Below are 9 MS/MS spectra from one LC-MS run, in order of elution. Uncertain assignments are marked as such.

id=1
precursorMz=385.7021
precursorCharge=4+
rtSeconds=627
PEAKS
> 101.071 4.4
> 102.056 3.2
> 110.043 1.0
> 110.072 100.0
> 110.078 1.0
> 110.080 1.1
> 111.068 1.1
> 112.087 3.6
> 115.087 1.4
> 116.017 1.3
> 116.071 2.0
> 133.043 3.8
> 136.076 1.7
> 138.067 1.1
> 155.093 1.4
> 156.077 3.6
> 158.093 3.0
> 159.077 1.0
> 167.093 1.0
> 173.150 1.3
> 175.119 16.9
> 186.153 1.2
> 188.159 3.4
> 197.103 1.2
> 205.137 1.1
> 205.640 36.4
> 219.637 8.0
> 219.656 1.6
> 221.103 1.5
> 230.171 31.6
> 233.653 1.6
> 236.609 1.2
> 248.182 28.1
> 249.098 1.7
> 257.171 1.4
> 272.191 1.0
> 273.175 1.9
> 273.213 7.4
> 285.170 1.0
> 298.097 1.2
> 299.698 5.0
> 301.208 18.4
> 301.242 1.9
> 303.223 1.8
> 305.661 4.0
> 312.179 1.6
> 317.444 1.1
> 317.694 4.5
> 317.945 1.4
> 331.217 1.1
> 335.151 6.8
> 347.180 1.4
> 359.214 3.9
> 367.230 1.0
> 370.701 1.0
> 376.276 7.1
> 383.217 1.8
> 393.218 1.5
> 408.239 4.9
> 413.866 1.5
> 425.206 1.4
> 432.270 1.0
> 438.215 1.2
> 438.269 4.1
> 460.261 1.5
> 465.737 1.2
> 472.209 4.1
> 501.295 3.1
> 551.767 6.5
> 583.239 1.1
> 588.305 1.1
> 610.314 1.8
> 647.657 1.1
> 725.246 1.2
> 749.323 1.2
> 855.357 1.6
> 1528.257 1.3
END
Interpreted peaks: no assignments
Candidate sequences: not identified

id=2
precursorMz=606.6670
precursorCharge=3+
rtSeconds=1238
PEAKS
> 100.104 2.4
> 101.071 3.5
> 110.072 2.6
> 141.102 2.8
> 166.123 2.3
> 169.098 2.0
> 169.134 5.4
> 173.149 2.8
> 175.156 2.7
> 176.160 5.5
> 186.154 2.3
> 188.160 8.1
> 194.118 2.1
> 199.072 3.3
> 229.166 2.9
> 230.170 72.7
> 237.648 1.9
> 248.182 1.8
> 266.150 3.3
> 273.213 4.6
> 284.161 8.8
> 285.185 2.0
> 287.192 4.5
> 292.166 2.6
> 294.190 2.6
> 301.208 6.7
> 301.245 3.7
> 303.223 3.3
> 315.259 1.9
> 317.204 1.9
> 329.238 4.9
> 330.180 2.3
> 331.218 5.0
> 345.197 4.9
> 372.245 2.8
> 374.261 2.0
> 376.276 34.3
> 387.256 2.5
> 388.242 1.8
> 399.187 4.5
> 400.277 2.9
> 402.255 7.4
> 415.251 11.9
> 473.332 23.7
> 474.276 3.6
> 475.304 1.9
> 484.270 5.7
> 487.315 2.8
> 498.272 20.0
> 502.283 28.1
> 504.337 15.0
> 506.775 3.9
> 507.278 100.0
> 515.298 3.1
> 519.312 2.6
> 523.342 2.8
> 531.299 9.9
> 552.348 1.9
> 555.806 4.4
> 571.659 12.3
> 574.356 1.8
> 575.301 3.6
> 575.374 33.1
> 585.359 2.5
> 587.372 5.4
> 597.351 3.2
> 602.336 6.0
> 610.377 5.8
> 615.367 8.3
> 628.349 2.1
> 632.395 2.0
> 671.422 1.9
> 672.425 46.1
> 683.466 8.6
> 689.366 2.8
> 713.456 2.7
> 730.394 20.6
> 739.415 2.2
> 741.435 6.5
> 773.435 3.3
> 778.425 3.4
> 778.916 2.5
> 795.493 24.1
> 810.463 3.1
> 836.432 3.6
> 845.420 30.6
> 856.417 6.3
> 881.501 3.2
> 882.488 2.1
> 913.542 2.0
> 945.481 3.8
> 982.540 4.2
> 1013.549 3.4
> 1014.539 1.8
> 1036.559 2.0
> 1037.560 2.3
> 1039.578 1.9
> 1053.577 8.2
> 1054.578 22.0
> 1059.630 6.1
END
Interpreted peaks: no assignments
Candidate sequences: unidentified

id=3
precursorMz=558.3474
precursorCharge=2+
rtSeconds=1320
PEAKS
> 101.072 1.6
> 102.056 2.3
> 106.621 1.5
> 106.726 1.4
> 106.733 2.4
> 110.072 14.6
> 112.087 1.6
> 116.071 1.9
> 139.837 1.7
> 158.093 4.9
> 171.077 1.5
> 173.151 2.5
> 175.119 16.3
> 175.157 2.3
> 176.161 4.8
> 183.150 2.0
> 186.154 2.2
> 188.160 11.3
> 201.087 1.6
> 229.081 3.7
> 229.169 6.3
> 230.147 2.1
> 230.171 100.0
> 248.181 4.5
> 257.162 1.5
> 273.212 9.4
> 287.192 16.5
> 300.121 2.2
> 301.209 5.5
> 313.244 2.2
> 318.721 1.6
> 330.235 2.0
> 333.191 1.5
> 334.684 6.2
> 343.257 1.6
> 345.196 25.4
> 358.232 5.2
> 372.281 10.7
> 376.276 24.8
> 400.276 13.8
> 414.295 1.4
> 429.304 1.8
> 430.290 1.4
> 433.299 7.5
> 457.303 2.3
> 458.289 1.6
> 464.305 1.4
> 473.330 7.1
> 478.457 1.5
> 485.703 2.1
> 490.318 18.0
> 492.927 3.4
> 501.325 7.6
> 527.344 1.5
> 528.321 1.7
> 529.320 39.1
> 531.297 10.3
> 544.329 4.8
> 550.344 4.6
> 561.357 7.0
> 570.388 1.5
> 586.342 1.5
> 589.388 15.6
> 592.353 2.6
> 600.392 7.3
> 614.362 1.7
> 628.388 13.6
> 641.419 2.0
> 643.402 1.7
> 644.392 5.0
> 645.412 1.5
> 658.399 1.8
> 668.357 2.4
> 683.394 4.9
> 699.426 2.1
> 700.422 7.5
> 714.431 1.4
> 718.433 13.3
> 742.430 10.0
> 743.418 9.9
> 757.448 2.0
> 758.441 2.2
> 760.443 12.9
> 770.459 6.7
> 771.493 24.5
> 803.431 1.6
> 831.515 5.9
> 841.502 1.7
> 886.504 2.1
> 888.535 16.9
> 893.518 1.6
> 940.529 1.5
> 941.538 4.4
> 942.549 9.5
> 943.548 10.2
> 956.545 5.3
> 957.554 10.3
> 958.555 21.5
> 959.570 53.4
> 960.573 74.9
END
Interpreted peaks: no assignments
Candidate sequences: not identified

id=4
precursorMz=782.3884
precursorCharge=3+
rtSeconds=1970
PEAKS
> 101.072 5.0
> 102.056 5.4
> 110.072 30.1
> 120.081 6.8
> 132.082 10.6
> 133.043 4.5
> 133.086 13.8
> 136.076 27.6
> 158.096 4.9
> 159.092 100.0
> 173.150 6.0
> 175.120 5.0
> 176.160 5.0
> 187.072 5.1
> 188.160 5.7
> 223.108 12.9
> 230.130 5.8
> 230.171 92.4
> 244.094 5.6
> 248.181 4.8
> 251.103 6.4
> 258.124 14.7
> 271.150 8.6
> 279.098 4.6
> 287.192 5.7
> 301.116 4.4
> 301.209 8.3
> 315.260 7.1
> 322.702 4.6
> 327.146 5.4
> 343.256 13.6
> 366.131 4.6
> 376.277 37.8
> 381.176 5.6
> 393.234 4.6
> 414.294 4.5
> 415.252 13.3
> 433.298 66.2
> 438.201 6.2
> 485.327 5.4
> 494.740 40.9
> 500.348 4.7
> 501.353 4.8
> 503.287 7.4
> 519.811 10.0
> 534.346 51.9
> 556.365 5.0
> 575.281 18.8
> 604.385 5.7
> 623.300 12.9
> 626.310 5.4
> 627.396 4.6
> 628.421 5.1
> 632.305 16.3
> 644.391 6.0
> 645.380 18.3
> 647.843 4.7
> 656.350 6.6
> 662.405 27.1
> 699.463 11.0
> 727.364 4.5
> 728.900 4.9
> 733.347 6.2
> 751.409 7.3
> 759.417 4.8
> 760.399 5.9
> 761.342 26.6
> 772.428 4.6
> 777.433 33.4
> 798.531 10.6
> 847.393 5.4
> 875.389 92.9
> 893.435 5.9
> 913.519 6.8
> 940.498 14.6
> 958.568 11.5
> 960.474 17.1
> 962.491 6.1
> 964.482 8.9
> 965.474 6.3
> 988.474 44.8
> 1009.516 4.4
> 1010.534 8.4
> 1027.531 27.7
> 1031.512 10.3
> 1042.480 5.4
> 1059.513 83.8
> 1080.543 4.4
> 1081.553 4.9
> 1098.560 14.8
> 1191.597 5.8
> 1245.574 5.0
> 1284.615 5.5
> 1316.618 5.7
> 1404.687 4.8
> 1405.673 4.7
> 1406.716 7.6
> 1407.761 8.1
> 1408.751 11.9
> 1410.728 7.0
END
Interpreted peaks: no assignments
Candidate sequences: no peptide assigned

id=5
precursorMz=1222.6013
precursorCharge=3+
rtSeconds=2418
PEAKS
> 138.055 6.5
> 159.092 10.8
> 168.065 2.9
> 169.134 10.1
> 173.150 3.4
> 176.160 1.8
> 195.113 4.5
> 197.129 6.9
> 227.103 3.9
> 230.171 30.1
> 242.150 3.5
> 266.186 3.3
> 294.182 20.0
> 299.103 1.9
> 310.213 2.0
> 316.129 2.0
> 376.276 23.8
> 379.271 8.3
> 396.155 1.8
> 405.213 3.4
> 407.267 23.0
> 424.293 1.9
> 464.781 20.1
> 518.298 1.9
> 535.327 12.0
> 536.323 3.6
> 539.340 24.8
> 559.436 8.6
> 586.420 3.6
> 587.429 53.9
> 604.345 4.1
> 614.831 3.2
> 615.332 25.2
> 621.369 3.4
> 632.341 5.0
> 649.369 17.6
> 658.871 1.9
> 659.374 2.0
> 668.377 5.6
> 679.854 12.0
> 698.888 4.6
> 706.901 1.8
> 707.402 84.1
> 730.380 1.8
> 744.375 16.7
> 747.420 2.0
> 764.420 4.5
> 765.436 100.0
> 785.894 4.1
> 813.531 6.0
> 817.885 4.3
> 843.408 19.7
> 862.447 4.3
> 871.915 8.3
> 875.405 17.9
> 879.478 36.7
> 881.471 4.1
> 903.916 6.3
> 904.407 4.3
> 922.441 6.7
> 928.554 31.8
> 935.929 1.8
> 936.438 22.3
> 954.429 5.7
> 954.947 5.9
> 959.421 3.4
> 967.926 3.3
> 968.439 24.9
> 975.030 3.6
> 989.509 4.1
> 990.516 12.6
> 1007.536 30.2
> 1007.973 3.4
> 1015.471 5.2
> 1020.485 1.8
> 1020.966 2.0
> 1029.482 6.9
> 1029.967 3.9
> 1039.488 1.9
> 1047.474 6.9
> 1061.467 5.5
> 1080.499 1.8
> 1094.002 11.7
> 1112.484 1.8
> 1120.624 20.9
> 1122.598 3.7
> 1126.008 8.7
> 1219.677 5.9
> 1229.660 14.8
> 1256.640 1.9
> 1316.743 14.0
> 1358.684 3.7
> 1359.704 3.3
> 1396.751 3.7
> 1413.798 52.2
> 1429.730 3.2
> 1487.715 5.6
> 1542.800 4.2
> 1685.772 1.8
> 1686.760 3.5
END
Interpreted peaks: no assignments
Candidate sequences: no peptide assigned

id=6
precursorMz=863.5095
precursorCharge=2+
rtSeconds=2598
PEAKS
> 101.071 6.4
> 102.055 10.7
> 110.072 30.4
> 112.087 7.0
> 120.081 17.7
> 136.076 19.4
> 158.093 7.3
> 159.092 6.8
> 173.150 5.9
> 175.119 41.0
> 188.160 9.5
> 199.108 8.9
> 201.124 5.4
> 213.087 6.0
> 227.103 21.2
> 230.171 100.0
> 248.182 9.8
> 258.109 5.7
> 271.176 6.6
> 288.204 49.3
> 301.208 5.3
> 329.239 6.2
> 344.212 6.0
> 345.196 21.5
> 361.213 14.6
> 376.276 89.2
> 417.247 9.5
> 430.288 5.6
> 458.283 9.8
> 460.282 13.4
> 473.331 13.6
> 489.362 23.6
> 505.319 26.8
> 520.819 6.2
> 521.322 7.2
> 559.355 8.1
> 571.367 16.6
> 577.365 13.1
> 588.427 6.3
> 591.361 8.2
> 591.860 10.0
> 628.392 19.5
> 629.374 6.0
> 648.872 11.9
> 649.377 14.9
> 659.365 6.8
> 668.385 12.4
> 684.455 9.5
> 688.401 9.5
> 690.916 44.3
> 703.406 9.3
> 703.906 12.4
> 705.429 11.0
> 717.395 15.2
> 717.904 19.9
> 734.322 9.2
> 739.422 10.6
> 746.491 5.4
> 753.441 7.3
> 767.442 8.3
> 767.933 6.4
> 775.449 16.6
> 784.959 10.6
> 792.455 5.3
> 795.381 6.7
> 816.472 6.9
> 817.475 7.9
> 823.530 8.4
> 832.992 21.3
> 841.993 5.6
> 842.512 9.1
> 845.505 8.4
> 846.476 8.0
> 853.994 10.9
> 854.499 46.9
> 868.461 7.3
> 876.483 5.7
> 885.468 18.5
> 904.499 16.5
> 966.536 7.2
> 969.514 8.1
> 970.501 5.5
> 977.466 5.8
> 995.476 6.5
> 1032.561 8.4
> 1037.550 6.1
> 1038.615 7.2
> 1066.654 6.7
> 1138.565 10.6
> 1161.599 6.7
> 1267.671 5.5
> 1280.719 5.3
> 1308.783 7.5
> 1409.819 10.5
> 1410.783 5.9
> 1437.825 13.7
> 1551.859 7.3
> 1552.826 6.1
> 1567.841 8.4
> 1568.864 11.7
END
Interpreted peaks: no assignments
Candidate sequences: unassigned

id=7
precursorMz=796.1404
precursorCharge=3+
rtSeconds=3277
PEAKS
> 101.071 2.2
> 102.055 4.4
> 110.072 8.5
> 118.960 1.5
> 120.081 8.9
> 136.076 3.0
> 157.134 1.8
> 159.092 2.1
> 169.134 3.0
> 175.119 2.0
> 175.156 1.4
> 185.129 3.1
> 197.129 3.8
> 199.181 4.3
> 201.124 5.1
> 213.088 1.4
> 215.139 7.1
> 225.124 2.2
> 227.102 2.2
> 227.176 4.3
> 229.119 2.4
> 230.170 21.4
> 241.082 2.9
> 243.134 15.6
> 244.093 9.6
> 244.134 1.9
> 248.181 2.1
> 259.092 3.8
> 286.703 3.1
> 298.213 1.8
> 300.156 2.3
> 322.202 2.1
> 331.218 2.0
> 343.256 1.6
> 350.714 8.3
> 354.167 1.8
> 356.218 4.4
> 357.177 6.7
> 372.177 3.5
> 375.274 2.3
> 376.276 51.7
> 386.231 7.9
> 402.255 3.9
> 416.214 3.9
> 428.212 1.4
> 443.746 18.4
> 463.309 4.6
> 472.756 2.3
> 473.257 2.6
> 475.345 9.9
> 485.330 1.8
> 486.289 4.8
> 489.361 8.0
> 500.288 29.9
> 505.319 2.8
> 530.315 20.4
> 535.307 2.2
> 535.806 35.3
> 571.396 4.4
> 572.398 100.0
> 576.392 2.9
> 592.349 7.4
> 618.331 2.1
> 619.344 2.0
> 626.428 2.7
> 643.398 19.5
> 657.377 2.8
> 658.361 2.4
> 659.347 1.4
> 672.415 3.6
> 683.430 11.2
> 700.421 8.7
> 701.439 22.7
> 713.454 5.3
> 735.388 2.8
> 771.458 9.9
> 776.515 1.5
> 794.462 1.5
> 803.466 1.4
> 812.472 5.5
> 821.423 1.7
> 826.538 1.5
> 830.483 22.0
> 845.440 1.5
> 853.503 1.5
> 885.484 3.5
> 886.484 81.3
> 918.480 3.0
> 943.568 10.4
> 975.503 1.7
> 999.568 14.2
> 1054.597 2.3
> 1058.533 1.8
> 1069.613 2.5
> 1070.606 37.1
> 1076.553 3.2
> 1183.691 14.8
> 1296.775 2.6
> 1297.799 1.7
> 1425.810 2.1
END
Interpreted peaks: no assignments
Candidate sequences: no reliable match

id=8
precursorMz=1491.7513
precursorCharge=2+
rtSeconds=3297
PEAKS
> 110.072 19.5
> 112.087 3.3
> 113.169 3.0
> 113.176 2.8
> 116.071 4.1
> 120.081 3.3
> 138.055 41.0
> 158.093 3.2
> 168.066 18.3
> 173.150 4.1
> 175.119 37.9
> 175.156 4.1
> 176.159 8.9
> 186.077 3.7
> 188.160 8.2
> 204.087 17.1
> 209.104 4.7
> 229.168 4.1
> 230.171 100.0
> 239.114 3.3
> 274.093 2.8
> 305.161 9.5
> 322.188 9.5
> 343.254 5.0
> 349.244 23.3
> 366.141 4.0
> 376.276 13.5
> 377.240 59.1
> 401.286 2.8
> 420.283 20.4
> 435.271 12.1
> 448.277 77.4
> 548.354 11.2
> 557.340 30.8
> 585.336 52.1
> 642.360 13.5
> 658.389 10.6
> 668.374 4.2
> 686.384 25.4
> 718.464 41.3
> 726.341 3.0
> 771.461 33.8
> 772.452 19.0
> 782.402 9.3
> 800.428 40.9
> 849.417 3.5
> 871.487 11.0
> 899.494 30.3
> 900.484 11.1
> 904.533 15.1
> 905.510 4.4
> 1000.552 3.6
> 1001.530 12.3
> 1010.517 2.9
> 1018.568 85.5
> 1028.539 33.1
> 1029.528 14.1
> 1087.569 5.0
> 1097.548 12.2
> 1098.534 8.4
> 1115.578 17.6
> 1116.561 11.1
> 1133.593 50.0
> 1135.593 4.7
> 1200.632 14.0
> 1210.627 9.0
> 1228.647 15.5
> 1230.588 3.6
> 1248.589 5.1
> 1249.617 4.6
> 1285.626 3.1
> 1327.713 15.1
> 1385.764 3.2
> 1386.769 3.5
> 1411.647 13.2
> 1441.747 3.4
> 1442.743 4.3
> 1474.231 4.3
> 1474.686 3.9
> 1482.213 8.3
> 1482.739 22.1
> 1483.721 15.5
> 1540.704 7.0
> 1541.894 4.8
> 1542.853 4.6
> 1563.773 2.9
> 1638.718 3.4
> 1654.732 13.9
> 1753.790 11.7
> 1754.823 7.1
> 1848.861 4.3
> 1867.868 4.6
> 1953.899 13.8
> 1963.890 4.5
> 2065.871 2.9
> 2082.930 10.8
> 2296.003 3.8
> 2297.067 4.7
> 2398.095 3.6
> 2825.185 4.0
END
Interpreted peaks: no assignments
Candidate sequences: unidentified

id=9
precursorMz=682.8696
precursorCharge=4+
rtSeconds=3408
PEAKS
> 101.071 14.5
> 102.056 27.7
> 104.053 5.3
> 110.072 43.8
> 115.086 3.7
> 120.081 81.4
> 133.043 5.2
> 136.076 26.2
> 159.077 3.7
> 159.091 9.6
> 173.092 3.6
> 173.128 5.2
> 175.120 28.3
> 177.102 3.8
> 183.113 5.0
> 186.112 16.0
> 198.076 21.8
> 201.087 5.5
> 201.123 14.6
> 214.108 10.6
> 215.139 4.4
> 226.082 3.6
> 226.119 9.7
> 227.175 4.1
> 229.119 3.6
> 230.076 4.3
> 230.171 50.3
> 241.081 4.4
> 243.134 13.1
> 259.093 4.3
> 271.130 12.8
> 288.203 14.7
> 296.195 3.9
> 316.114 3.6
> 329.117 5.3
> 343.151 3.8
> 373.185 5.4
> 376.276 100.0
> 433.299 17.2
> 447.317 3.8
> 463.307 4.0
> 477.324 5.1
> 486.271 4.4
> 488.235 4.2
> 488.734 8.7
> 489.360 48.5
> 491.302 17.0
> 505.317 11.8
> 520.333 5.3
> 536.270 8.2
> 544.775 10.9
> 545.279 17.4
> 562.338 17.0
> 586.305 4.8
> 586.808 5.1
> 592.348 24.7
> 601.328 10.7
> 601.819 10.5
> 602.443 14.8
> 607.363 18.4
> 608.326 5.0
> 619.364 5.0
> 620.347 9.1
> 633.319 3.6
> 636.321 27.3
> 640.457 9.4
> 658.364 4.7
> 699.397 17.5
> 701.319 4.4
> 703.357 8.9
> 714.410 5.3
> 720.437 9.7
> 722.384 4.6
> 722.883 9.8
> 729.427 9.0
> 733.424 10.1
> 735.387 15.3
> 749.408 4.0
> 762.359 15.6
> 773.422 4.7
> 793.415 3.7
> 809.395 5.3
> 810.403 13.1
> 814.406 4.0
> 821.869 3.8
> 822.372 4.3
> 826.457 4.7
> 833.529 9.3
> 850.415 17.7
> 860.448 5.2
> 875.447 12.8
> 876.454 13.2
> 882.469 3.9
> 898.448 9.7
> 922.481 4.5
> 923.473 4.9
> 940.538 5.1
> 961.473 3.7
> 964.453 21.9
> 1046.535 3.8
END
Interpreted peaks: {"376.276": "y1", "491.302": "y2", "562.338": "y3", "699.397": "y4", "940.538": "y6", "826.457": "y13²⁺", "636.321": "b4", "735.387": "b5", "850.415": "b6", "964.453": "b7", "608.326": "a4", "101.071": "Q immonium", "102.056": "E immonium", "110.072": "H immonium", "136.076": "Y immonium", "230.171": "tag ion"}
Candidate sequences:
#1 [TMT6plex]-ADGYVDNLAEAVDLLLQHADK[TMT6plex] | fairly high, 95%
Stretches of unproven order: A1-Y4, A9-L15, L16-Q17

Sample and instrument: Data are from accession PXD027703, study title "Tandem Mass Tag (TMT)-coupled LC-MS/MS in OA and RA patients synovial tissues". Sample source (organism): Homo sapiens. Protease used: trypsin. Instrument: Q Exactive; fragmentation: HCD.